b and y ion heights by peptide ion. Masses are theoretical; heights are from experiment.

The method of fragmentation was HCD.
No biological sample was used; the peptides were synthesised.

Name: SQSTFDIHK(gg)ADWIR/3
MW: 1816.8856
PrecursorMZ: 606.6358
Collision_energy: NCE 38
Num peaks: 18
175.119 450 y1
216.098 539 b2
288.203 120 y2
303.130 50 b3
474.282 879 y3
520.275 739 y7++
576.817 210 y8++
589.309 220 y4
634.331 160 y9++
660.346 779 y5
707.865 110 y10++
758.389 70 y11++
801.905 100 y12++
902.484 999 y6
1039.543 819 y7
1152.627 140 y8
1267.654 190 y9
1414.723 50 y10

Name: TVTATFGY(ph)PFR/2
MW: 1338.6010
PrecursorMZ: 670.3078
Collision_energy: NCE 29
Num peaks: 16
175.119 70 y1
201.123 500 b2
302.171 190 b3
373.208 40 b4
419.240 210 y3
433.683 70 y6++
474.256 40 b5
484.207 150 y7++
519.726 10 y8++
570.250 10 y9++
662.270 80 y4
719.291 829 y5
866.360 779 y6
967.407 789 y7
1038.444 410 y8
1139.492 999 y9

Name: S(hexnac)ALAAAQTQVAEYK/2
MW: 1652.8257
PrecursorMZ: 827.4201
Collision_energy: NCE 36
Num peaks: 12
147.113 240 y1
310.176 649 y2
439.219 350 y3
510.256 999 y4
609.324 609 y5
737.383 450 y6
838.430 959 y7
966.489 559 y8
1037.526 959 y9
1108.563 929 y10
1179.600 519 y11
1292.684 80 y12

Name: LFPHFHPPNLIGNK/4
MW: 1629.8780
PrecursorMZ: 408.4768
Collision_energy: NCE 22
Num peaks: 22
147.113 120 y1
216.134 60 y4++
261.156 210 y2
272.676 20 y5++
318.177 999 y3
363.187 80 b9+++
390.203 60 b6++
425.232 210 y11+++
426.751 230 y8++
431.261 380 y4
438.729 20 b7++
457.582 709 y12+++
495.271 30 b4
506.605 290 y13+++
544.277 779 b9++
568.814 40 y10++
600.819 749 b10++
637.344 80 y11++
642.340 20 b5
755.441 20 y7
779.399 90 b6
852.494 30 y8

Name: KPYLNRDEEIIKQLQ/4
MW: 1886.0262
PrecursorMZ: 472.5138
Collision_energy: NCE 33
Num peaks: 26
147.076 749 y1
195.113 100 b3++
226.155 90 b2
260.160 100 y2
315.203 20 y5++
386.727 10 b6++
388.219 30 y3
389.218 40 b3
444.240 60 b7++
500.612 20 b12+++
502.302 20 b4
508.762 210 b8++
516.314 300 y4
543.298 140 b13+++
573.283 999 b9++
580.993 120 b14+++
629.398 120 y5
629.825 539 b10++
686.367 350 b11++
693.373 20 y11++
749.915 20 y12++
750.414 200 b12++
814.444 50 b13++
887.473 10 b7
1145.559 40 b9
1258.643 20 b10

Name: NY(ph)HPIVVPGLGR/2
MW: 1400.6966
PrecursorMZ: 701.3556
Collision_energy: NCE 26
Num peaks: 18
175.119 30 y1
232.140 20 y2
358.080 50 b2
402.246 30 y4
454.290 60 y9++
495.139 569 b3
499.299 380 y5
522.819 430 y10++
592.192 20 b4
598.367 200 y6
644.334 70 y11++
697.436 170 y7
705.276 100 b5
804.344 150 b6
810.520 50 y8
903.412 280 b7
907.572 999 y9
1044.631 20 y10

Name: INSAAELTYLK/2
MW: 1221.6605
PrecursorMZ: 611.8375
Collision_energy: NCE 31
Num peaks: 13
147.113 919 y1
228.134 799 b2
260.197 240 y2
315.166 230 b3
423.260 240 y3
457.241 110 b5
524.308 340 y4
637.392 310 y5
766.435 400 y6
837.472 949 y7
908.509 470 y8
995.541 999 y9
1109.584 290 y10

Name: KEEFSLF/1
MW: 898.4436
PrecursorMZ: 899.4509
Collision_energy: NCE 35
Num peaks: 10
166.086 159 y1
258.145 863 b2
279.170 318 y2
366.202 91 y3
387.187 999 b3
513.271 34 y4
534.256 647 b4
621.288 534 b5
642.313 23 y5
734.372 579 b6